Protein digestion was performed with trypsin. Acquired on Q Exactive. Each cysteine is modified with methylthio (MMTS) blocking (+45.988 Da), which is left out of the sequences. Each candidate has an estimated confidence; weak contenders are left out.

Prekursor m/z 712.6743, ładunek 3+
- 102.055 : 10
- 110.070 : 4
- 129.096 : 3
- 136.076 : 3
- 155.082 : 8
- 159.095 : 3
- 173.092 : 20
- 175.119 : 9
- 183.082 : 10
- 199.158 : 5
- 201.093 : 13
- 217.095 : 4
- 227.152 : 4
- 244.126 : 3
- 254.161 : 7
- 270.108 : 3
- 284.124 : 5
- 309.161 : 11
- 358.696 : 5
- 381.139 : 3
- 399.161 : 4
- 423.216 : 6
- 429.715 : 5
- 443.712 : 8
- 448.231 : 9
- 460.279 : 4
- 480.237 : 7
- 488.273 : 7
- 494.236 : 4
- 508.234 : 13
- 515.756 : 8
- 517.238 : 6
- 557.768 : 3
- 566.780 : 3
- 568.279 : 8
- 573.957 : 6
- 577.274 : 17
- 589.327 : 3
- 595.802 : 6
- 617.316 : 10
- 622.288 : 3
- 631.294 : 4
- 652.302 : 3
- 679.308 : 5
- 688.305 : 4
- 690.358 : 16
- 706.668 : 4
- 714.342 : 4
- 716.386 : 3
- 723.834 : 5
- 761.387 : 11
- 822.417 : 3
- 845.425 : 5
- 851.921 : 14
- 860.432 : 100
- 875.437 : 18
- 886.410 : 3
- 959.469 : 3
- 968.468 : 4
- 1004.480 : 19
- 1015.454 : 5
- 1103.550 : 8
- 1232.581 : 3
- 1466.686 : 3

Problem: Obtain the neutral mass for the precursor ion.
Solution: The m/z less the proton mass (1.00728), all multiplied by 3, is 2135.001 Da.

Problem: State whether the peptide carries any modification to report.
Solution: Nope.

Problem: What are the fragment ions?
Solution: 175.12 = y1 +R | 448.23 = y3 +SW | 577.27 = y4 +E | 690.36 = y5 +I | 761.39 = y6 +A | 875.44 = y7 +N | 1004.48 = y8 +E | 1103.55 = y9 +V | 1232.58 = y10 +E | 860.43 = y14^2 | 968.47 = y16^2 +TD | 517.24 = b9^2 | 631.29 = b11^2 +VE | 723.83 = b13^2 +NA | 494.24 = y8-17^2 | 851.92 = y14-17^2 | 959.47 = y16-18^2 | 284.12 = b3-18 | 652.30 = b6-18 | 886.41 = b8-18 | 443.71 = b8-18^2 | 1015.45 = b9-18 | 508.23 = b9-18^2 | 557.77 = b10-18^2 | 622.29 = b11-18^2 | 679.31 = b12-18^2 | 102.06 = a1 | 173.09 = a2 | 706.67 = precursor-18^3 | 254.16 = internal PR | 488.27 = internal PRPH | 617.32 = internal PRPHE | 716.39 = internal PRPHEV | 110.07 = H immonium

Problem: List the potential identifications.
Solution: EATDPRPHEVENAIESWR (high, 99%)

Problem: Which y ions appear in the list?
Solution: y1, y3, y4, y5, y6, y7, y8, y9, y10, y14 and y16.

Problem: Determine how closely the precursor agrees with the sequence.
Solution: We calculate m/z 712.6750, so the error is -1.0 ppm.